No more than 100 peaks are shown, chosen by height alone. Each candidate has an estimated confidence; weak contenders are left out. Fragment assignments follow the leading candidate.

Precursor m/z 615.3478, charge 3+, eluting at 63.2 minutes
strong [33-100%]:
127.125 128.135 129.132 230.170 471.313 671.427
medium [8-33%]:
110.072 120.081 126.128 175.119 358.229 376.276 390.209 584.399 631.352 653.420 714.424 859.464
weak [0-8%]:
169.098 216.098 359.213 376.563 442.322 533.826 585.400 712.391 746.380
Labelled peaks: 175.119: y1+ +R; 390.209: y3+ +SQ; 631.352: y5+ +QI; 746.380: y6+ +D; 859.464: y7+ +L; 358.229: b2+ +(+229.16)-AG; 471.313: b3+ +L; 584.399: b4+ +L; 671.427: b5+ +S; 653.420: b5-H2O+; 216.098: int(SQ); 230.170: whole tag; 126.128: reporter ion; 127.125: reporter ion; 128.135: reporter ion; 129.132: reporter ion; 585.400: b4+ 13C
First choice: (+229.16)-AGLLSVSQLDQISQR, 99%
Mods: a TMT 6/10/11-plex tag on the N-terminus | Monoisotopic mass: 1843.0366 Da | Explained intensity: 80% | Bonds covered: 9 of 14 | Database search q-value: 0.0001 | From protein: Acyl-coenzyme A oxidase (acox1, F1R071) | Location: 576-590 | Protein's organism: Danio rerio | Neutral mass: 1843.022 Da | Stretches of unproven order: A1-G2, V6-Q8, Q11-I12, S13-Q14

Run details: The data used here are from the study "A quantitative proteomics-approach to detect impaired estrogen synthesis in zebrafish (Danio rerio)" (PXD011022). The sample originates from Danio rerio. Recorded for this sample: material: liver; time: 21 days exposure. Enzyme: trypsin. Measured on Q Exactive.